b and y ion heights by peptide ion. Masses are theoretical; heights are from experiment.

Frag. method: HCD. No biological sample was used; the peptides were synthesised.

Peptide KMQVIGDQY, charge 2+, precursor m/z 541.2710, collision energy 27
182.081 : 0.640 <y1>
260.143 : 0.060 <b2>
300.681 : 0.040 <b5^2>
310.140 : 0.140 <y2>
386.705 : 0.040 <b7^2>
388.201 : 0.160 <b3>
425.167 : 0.030 <y3>
450.734 : 0.030 <b8^2>
482.188 : 0.110 <y4>
487.270 : 0.420 <b4>
595.272 : 0.200 <y5>
600.354 : 1.000 <b5>
657.375 : 0.140 <b6>
694.341 : 0.050 <y6>
772.402 : 0.520 <b7>
822.399 : 0.020 <y7>
900.461 : 0.740 <b8>

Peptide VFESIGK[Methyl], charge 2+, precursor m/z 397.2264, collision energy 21
218.150 : 0.040 <y2>
247.144 : 0.290 <b2>
331.234 : 0.020 <y3>
347.692 : 0.090 <y6^2>
376.187 : 0.030 <b3>
418.266 : 0.190 <y4>
547.309 : 1.000 <y5>
694.377 : 0.520 <y6>

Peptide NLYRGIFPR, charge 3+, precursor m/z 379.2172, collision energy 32
136.589 : 0.040 <y2^2>
175.119 : 0.370 <y1>
210.124 : 0.040 <y3^2>
228.134 : 0.030 <b2>
272.172 : 0.740 <y2>
373.227 : 0.190 <y6^2>
419.240 : 0.410 <y3>
454.759 : 1.000 <y7^2>
511.301 : 0.270 <y8^2>
532.324 : 0.040 <y4>
589.346 : 0.220 <y5>
604.320 : 0.020 <b5>

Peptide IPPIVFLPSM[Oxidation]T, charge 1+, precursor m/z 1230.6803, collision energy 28
211.144 : 0.070 <b2>
308.197 : 0.250 <b3>
421.281 : 0.100 <b4>
451.186 : 0.400 <y4>
520.349 : 0.240 <b5>
564.270 : 0.270 <y5>
667.418 : 0.980 <b6>
780.502 : 1.000 <b7>
1111.622 : 0.080 <b10>
1117.596 : 0.150 <y10>

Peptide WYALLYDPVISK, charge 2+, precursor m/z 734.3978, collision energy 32
147.113 : 0.040 <y1>
234.145 : 0.180 <y2>
347.229 : 0.220 <y3>
350.150 : 0.490 <b2>
421.187 : 0.550 <b3>
446.297 : 0.020 <y4>
534.271 : 0.080 <b4>
543.350 : 1.000 <y5>
647.355 : 0.030 <b5>
658.377 : 0.150 <y6>
821.440 : 0.280 <y7>
934.524 : 0.240 <y8>
1047.609 : 0.160 <y9>
1118.646 : 0.310 <y10>
1281.709 : 0.060 <y11>

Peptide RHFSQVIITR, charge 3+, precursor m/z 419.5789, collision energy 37
147.587 : 0.040 <b2^2>
175.119 : 1.000 <y1>
221.121 : 0.160 <b3^2>
251.671 : 0.020 <y4^2>
264.638 : 0.190 <b4^2>
276.167 : 0.300 <y2>
294.167 : 0.670 <b2>
328.667 : 0.120 <b5^2>
389.251 : 0.800 <y3>
441.236 : 0.130 <b3>
502.335 : 0.920 <y4>
528.268 : 0.290 <b4>
601.403 : 0.280 <y5>
656.326 : 0.480 <b5>
729.462 : 0.060 <y6>
755.395 : 0.100 <b6>
816.494 : 0.030 <y7>

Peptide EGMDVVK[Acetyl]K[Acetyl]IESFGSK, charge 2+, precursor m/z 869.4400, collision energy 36
147.113 : 0.180 <y1>
187.071 : 0.300 <b2>
234.145 : 0.240 <y2>
291.166 : 0.580 <y3>
318.112 : 0.080 <b3>
433.139 : 0.420 <b4>
438.235 : 0.470 <y4>
525.267 : 1.000 <y5>
532.207 : 0.220 <b5>
554.306 : 0.130 <y9^2>
631.276 : 0.050 <b6>
654.309 : 0.890 <y6>
767.393 : 0.900 <y7>
937.499 : 0.890 <y8>
971.487 : 0.020 <b8>
1107.604 : 0.900 <y9>
1206.673 : 0.590 <y10>
1305.741 : 0.090 <y11>
1420.768 : 0.090 <y12>

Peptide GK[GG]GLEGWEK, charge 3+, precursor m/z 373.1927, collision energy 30
147.113 : 0.430 <y1>
150.587 : 0.020 <b2^2>
179.098 : 0.020 <b3^2>
231.621 : 0.010 <y3^2>
260.132 : 0.020 <y4^2>
276.155 : 0.560 <y2>
300.167 : 0.340 <b2>
357.188 : 0.390 <b3>
462.235 : 0.240 <y3>
470.272 : 0.070 <b4>
486.233 : 0.020 <b8^2>
519.256 : 1.000 <y4>
599.315 : 0.020 <b5>
648.299 : 0.990 <y5>
761.383 : 0.040 <y6>
818.404 : 0.210 <y7>
842.416 : 0.010 <b7>

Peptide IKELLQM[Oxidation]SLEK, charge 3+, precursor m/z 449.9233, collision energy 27
147.113 : 0.250 <y1>
238.639 : 0.010 <y4^2>
242.186 : 0.160 <b2>
242.660 : 0.020 <b4^2>
276.155 : 0.250 <y2>
299.202 : 0.080 <b5^2>
312.157 : 0.080 <y5^2>
363.231 : 0.120 <b6^2>
371.229 : 0.220 <b3>
376.186 : 0.160 <y6^2>
389.239 : 0.160 <y3>
432.728 : 0.160 <y7^2>
436.749 : 0.040 <b7^2>
476.271 : 0.670 <y4>
480.265 : 0.020 <b8^2>
484.313 : 0.510 <b4>
489.270 : 0.020 <y8^2>
553.792 : 0.020 <y9^2>
597.397 : 0.240 <b5>
601.328 : 0.020 <b10^2>
617.839 : 1.000 <y10^2>
623.307 : 0.900 <y5>
725.456 : 0.090 <b6>
751.365 : 0.400 <y6>
864.450 : 0.070 <y7>
959.523 : 0.030 <b8>
977.534 : 0.040 <y8>
1106.576 : 0.040 <y9>

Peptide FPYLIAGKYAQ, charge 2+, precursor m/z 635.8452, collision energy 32
147.076 : 0.431 <y1>
218.114 : 0.292 <y2>
245.128 : 0.769 <b2>
408.192 : 0.584 <b3>
521.276 : 0.446 <b4>
562.311 : 0.277 <y10^2>
562.811 : 0.185 <b10^2>
566.293 : 0.662 <y5>
634.360 : 0.215 <b5>
637.330 : 1.000 <y6>
750.414 : 0.984 <y7>
863.499 : 0.646 <y8>
890.513 : 0.169 <b8>
1026.562 : 0.431 <y9>

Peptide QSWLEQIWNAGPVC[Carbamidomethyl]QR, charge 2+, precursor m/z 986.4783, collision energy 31
175.119 : 0.060 <y1>
216.098 : 0.060 <b2>
303.178 : 0.050 <y2>
402.177 : 0.160 <b3>
463.208 : 0.170 <y3>
515.261 : 0.060 <b4>
562.277 : 0.020 <y4>
644.304 : 0.070 <b5>
659.329 : 0.220 <y5>
716.351 : 0.550 <y6>
772.362 : 0.080 <b6>
787.388 : 0.330 <y7>
878.933 : 0.020 <y14^2>
885.446 : 0.060 <b7>
901.431 : 0.460 <y8>
1071.526 : 0.020 <b8>
1087.510 : 1.000 <y9>
1200.594 : 0.320 <y10>
1256.606 : 0.020 <b10>
1328.653 : 0.240 <y11>
1457.695 : 0.240 <y12>
1570.779 : 0.100 <y13>